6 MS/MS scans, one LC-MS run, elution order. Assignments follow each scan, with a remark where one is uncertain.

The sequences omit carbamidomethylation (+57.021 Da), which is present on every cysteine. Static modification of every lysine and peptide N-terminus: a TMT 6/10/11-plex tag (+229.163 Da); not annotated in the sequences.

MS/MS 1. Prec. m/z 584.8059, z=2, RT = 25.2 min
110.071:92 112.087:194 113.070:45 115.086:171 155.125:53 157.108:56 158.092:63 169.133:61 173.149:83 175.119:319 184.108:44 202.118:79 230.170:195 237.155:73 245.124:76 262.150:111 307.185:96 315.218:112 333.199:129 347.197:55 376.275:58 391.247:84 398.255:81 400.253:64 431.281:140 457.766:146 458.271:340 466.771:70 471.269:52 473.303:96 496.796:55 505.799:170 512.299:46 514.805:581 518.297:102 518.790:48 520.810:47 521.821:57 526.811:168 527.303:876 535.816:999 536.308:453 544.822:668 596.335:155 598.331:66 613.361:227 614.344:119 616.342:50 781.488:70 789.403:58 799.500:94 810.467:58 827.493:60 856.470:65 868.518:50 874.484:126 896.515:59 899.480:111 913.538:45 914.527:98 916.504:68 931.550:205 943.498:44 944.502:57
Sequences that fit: {"SRAS[Phospho]PVSR": "95%"}
PTMs: phosphorylation on S4
Bonds covered: 4 of 7
From protein: Serine/arginine repetitive matrix protein 2 (SRRM2, Q9UQ35)
Ions assigned: 175.119 (y1), 262.150 (y2), 458.271 (y4), 473.303 (b2), 157.108 (y1-H2O), 158.092 (y1-NH3), 245.124 (y2-NH3), 527.303 (y5-H3PO4), 598.331 (y6-H3PO4), 613.361 (b4-H3PO4), 307.185 (b4-H3PO4^2), 896.515 (b7-H3PO4), 535.816 (p-H3PO4^2), 112.087 (imm R-NH3), 230.170 (tag ion)

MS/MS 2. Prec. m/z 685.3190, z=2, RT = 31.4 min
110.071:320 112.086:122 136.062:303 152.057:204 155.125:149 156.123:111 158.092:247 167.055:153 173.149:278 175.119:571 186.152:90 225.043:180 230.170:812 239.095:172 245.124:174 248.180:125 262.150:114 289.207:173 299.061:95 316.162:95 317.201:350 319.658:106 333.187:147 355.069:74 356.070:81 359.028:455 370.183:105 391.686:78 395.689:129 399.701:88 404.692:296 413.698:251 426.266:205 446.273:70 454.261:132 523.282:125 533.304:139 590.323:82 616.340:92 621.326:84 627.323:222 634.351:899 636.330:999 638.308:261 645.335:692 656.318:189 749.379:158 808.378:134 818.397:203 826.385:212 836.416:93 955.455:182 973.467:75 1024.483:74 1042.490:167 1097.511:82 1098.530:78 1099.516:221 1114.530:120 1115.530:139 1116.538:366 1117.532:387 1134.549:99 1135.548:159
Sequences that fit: {"SHS[Phospho]DTSIASR": "99%"}
PTMs: phosphorylation on S3
Bonds covered: 9 of 9
From protein: Run domain Beclin-1-interacting and cysteine-rich domain-containing protein (RUBCN, Q92622)
Ions assigned: 175.119 (y1), 262.150 (y2), 333.187 (y3), 446.273 (y4), 533.304 (y5), 634.351 (y6), 749.379 (y7), 317.201 (b1), 454.261 (b2), 158.092 (y1-NH3), 245.124 (y2-NH3), 316.162 (y3-NH3), 616.340 (y6-H2O), 818.397 (y8-H3PO4), 955.455 (y9-H3PO4), 523.282 (b3-H3PO4), 638.308 (b4-H3PO4), 370.183 (b5-H3PO4^2), 826.385 (b6-H3PO4), 413.698 (b6-H3PO4^2), 289.207 (a1), 426.266 (a2), 636.330 (p-H3PO4^2), 110.071 (imm H), 112.086 (imm R-NH3), 230.170 (tag ion)

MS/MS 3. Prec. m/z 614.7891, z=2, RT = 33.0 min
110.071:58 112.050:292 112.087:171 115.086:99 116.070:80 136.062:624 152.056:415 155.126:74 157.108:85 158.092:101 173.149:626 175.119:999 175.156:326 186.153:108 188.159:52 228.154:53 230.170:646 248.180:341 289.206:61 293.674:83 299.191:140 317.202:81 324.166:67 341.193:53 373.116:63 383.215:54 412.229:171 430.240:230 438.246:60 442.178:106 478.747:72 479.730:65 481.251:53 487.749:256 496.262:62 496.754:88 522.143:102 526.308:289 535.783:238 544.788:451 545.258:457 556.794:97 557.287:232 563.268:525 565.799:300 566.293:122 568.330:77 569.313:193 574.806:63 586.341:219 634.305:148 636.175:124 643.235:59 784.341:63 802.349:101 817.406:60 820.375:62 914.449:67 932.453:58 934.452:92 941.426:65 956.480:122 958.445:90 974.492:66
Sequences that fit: {"S[Phospho]MDAPSRR": "80%", "SMDAPS[Phospho]RR": "10%"}
The doubt is over which residue is modified.
From protein: U2 snRNP-associated SURP motif-containing protein (U2SURP, O15042)
Ions assigned (best match): 175.119 (y1), 586.341 (y5), 293.674 (y5^2), 643.235 (b3), 157.108 (y1-H2O), 158.092 (y1-NH3), 568.330 (y5-H2O), 569.313 (y5-NH3), 430.240 (b2-H3PO4), 545.258 (b3-H3PO4), 956.480 (b7-H3PO4), 478.747 (b7-H3PO4^2), 565.799 (p-H3PO4^2), 341.193 (PSR internal), 412.229 (APSR internal), 112.087 (imm R-NH3), 230.170 (tag ion)

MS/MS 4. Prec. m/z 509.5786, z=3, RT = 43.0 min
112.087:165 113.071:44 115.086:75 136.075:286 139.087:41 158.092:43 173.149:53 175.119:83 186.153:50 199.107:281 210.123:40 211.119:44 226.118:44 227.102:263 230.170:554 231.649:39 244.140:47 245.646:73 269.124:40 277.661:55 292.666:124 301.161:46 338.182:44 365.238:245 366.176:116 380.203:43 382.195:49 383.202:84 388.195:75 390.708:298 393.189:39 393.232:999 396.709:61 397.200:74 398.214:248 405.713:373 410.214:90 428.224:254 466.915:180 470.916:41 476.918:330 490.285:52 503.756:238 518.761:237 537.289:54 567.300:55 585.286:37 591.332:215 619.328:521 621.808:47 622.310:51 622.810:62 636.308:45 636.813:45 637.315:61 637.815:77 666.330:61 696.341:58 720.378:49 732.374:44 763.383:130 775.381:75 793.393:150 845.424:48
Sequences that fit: {"YPEPERPSS[Phospho]R": "80%", "YPEPERPS[Phospho]SR": "15%"}
The doubt is over which residue is modified.
From protein: Protein transport protein Sec16A (SEC16A, O15027)
Ions assigned (best match): 175.119 (y1), 393.232 (b1), 490.285 (b2), 619.328 (b3), 845.424 (b5), 158.092 (y1-NH3), 244.140 (y2-H3PO4), 428.224 (y4-H3PO4), 292.666 (y5-H3PO4^2), 405.713 (y7-H3PO4^2), 518.761 (y9-H3PO4^2), 365.238 (a1), 591.332 (a3), 476.918 (p-H3PO4^3), 199.107 (PE-CO internal), 227.102 (PE internal), 383.202 (PER internal), 112.087 (imm R-NH3), 136.075 (imm Y), 230.170 (tag ion)

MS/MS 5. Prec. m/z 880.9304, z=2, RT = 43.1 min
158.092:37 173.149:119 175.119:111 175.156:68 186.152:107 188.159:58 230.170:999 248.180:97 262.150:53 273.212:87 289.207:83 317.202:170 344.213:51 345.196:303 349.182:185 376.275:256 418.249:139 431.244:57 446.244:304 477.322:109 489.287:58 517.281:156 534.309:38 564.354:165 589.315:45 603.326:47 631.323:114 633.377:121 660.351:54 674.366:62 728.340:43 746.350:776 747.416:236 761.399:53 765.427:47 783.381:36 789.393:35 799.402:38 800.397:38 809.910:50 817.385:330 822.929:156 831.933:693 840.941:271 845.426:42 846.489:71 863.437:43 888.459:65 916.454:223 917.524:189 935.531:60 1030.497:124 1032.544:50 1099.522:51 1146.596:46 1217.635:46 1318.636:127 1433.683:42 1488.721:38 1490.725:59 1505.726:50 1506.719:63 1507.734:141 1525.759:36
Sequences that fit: {"SEANDAVNS[Phospho]STK": "98%"}
PTMs: phosphorylation on S9
Bonds covered: 11 of 11
From protein: Protein CASC3 (CASC3, O15234)
Ions assigned: 376.275 (y1), 477.322 (y2), 564.354 (y3), 317.202 (b1), 446.244 (b2), 517.281 (b3), 631.323 (b4), 746.350 (b5), 817.385 (b6), 916.454 (b7), 1030.497 (b8), 633.377 (y4-H3PO4), 747.416 (y5-H3PO4), 846.489 (y6-H3PO4), 917.524 (y7-H3PO4), 1032.544 (y8-H3PO4), 1146.596 (y9-H3PO4), 1217.635 (y10-H3PO4), 728.340 (b5-H2O), 1099.522 (b9-H3PO4), 289.207 (a1), 418.249 (a2), 489.287 (a3), 603.326 (a4), 789.393 (a6), 888.459 (a7), 831.933 (p-H3PO4^2), 230.170 (tag ion)

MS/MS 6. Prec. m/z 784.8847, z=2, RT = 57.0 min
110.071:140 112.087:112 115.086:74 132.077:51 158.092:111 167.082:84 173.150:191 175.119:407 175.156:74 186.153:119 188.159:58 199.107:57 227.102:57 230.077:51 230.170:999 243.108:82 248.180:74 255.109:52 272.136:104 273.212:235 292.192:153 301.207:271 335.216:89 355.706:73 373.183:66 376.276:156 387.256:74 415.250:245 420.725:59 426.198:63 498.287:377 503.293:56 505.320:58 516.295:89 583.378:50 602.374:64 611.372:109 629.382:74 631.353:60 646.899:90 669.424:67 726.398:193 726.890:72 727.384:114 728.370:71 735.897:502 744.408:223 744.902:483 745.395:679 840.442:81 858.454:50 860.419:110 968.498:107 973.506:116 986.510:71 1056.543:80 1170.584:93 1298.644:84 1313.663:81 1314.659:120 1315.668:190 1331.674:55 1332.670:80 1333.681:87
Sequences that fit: {"ANT[Phospho]LDNQLTNR": "99%"}
PTMs: phosphorylation on T3
Bonds covered: 8 of 10
From protein: Sciellin (SCEL, O95171)
Ions assigned: 175.119 (y1), 503.293 (y4), 631.353 (y5), 745.395 (y6), 860.419 (y7), 973.506 (y8), 301.207 (b1), 415.250 (b2), 158.092 (y1-NH3), 272.136 (y2-NH3), 373.183 (y3-NH3), 727.384 (y6-H2O), 728.370 (y6-NH3), 1056.543 (y9-H3PO4), 1170.584 (y10-H3PO4), 498.287 (b3-H3PO4), 611.372 (b4-H3PO4), 726.398 (b5-H3PO4), 840.442 (b6-H3PO4), 968.498 (b7-H3PO4), 273.212 (a1), 387.256 (a2), 735.897 (p-H3PO4^2), 230.077 (DN internal), 243.108 (NQ internal), 112.087 (imm R-NH3), 230.170 (tag ion)

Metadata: The material is from Homo sapiens. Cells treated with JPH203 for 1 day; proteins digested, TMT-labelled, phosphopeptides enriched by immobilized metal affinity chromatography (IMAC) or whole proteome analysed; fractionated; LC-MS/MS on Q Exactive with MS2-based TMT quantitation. The sample: strain: HuCCT1; material: biliary tract cancer cells; extract: IMAC phosphopeptide enrichment. Digestion of the proteins employed trypsin. Spectra from Q Exactive.